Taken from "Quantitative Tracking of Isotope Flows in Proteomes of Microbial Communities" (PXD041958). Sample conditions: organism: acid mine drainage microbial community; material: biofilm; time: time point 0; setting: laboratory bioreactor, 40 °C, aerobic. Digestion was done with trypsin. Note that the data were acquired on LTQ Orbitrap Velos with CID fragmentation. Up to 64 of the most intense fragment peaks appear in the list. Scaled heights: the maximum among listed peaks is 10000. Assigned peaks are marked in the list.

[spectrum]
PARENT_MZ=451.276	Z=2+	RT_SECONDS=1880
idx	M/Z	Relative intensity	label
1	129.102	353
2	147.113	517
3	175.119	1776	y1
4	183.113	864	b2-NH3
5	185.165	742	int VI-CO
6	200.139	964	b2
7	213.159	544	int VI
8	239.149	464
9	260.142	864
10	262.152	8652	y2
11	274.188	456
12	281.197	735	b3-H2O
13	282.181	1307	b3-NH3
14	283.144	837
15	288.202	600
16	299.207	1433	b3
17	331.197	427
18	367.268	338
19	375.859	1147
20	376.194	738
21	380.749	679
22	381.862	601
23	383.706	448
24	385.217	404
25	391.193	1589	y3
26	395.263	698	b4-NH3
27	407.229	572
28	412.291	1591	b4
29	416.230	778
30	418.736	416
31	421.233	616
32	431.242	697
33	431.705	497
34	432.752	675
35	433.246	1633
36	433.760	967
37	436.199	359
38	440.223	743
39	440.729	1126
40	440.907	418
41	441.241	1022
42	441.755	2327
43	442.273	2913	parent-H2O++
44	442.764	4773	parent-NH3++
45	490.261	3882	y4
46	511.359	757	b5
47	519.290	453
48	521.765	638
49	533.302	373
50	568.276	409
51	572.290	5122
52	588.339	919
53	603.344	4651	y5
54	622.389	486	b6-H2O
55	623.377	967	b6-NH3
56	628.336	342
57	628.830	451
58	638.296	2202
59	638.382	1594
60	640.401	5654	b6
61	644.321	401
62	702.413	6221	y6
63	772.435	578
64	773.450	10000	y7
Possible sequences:
  KAVIVESR, very high
Monoisotopic mass: 900.5393 Da | Matched intensity: 63% | Bond coverage: 7 of 7 | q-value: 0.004 | Peptide ends: one end was not made by the enzyme